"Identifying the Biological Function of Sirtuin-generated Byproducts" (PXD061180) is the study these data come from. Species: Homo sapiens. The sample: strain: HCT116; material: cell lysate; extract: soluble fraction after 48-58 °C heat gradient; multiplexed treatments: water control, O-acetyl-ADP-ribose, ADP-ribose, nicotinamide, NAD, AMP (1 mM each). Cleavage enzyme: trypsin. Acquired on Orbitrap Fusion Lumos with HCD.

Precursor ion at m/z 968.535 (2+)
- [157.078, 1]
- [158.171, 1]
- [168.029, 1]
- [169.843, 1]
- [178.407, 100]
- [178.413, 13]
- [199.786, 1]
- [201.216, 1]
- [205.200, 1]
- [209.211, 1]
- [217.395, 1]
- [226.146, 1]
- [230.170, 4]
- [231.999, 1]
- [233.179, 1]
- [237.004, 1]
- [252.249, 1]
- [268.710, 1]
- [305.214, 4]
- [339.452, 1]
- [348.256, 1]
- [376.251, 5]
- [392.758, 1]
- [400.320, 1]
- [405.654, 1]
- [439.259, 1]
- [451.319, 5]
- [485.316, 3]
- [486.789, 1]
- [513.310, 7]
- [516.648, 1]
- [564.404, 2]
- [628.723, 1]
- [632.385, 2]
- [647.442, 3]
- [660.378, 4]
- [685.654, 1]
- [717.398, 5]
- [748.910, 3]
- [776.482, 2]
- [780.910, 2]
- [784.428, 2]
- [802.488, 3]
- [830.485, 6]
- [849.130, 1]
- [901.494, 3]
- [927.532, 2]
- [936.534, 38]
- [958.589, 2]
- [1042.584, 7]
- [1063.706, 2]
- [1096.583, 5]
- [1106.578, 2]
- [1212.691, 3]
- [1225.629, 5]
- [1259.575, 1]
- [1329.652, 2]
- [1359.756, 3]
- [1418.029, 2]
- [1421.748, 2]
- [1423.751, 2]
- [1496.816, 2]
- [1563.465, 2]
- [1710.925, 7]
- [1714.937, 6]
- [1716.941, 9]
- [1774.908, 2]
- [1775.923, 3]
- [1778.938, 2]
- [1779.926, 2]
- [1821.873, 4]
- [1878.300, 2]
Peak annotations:
451.32,y1
564.40,y2
1106.58,y6
1423.75,y9
780.91,y10(2+)
376.25,b1
513.31,b2
660.38,b3
717.40,b4
830.49,b5
1096.58,b7
1225.63,b8
647.44,y3-CH4SO
776.48,y4-CH4SO
1042.58,y6-CH4SO
1212.69,y8-CH4SO
1359.76,y9-CH4SO
1496.82,y10-CH4SO
748.91,y10-CH4SO(2+)
1421.75,b10-CH4SO
348.26,a1
485.32,a2
632.39,a3
802.49,a5
936.53,precursor-CH4SO(2+)
305.21,whole tag
Top candidate: (+304.21)-AHFGIHEEM(+15.99)LK(+304.21)
Reliability: 99%
Not ruled out: none close
Formula: C75[13C]14H140N18[15N]4O23S; Explained intensity: 38%; Bond coverage: 9 of 10; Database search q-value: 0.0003; Observed mass: 1935.055 Da; Termini: one end was not made by the enzyme; Order taken from the database: H6-E7